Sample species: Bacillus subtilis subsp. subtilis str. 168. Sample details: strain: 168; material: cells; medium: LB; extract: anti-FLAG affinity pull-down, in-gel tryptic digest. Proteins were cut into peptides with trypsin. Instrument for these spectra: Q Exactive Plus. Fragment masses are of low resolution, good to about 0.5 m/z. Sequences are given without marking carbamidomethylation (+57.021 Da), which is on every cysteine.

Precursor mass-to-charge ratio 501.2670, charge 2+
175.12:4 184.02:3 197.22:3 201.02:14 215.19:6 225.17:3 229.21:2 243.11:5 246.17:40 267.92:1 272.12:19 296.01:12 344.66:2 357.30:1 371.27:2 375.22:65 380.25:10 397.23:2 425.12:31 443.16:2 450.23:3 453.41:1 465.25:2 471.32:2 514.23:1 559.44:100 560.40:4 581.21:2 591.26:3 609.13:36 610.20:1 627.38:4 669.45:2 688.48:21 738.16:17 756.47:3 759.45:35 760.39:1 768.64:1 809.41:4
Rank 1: Q[Deamidated]IAEALEAR (99%)
Calculated mass: 1000.5189 Da
Precursor mass error: +0.5 ppm
Protein: Probable RNA-binding protein YqeI (yqeI, P54454)
Protein's organism: Bacillus subtilis
Observed mass: 1000.519 Da
Peak labels: 175.12: y1, 215.19: a2, 225.17: b2-18, 243.11: b2, 246.17: y2, 371.27: y7-18(2+), 375.22: y3, 380.25: y7(2+), 443.16: b4, 471.32: y4-17, 559.44: y5, 560.40: y5 iso1, 627.38: b6, 688.48: y6, 756.47: b7, 759.45: y7, 760.39: y7 iso1, 809.41: b8-18